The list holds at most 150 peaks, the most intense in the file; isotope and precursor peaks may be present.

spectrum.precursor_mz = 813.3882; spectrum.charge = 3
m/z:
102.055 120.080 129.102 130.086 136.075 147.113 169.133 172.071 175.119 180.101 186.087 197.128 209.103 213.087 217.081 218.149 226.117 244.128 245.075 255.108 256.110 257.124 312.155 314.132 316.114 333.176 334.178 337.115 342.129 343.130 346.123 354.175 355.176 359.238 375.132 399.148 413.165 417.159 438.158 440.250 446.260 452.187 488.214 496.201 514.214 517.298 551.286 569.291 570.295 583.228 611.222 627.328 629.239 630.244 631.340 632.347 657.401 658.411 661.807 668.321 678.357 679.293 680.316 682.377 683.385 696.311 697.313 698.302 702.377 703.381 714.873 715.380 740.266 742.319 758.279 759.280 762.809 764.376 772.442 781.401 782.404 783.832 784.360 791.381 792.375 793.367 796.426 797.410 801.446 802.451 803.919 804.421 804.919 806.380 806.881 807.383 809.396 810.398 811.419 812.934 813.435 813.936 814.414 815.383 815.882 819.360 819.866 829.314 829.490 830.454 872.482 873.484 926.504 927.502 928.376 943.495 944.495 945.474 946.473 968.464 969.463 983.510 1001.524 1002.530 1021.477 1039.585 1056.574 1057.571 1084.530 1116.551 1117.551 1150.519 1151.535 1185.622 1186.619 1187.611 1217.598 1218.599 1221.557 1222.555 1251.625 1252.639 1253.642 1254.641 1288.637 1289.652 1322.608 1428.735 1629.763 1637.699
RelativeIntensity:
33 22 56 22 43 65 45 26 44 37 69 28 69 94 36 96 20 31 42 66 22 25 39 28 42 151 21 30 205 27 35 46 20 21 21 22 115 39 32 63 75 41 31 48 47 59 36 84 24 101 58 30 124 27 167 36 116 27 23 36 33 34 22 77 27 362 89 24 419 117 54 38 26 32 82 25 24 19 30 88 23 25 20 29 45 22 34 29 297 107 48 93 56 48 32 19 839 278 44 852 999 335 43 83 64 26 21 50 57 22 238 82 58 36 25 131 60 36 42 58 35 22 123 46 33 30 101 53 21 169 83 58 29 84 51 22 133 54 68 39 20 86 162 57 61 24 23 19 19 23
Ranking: {"AHNEMLLPDEATDEAVANAIDAK": "near certain"}
PTMs: none; Elemental formula: C102H164N28O39S; Theoretical neutral mass: 2437.1431 Da; Matched intensity: 53%; Cleavages seen: 19 of 22; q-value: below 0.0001
Matched peaks: 102.055 E immonium, 129.102 y(1)-H2O, 130.086 y(1)-NH3, 147.113 y(1), 186.087 int. AN, 209.103 b(2), 213.087 int. PD, 217.081 int. TD, 218.149 y(2), 245.075 int. DE, 257.124 int. ANA, 316.114 int. DEA, 333.176 y(3), 334.178 y(3) 13C, 342.129 int. PDE, 343.130 int. PDE 13C, 346.123 int. TDE, 375.132 int. NEM, 413.165 int. PDEA, 417.159 int. DEAT, 446.260 y(4), 452.187 b(4), 488.214 int. NEML, 514.214 int. PDEAT, 517.298 y(5), 583.228 b(5), 629.239 int. PDEATD, 630.244 int. PDEATD 13C, 631.340 y(6), 632.347 y(6) 13C, 661.807 b(12)++, 668.321 a(6), 696.311 b(6), 697.313 b(6) 13C, 702.377 y(7), 703.381 y(7) 13C, 781.401 a(7), 782.404 a(7) 13C, 783.832 b(14)++, 791.381 b(7)-H2O, 792.375 b(7)-NH3, 801.446 y(8), 802.451 y(8) 13C, 806.380 y(16)-H2O++, 806.881 y(16)-H2O++ 13C, 807.383 y(16)-H2O++ 13C2, 809.396 b(7), 810.398 b(7) 13C, 815.383 y(16)++, 815.882 y(16)++ 13C, 819.360 b(15)++, 819.866 b(15)++ 13C, 872.482 y(9), 873.484 y(9) 13C, 983.510 y(10)-H2O, 1001.524 y(10), 1002.530 y(10) 13C, 1021.477 b(9), 1116.551 y(11), 1117.551 y(11) 13C, 1150.519 b(10), 1217.598 y(12), 1218.599 y(12) 13C, 1221.557 b(11), 1222.555 b(11) 13C, 1288.637 y(13), 1322.608 b(12), 1629.763 y(16), 1637.699 b(15)

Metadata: Digestion enzyme: trypsin. MS instrument: Orbitrap Exploris 480 | fragmentation: HCD.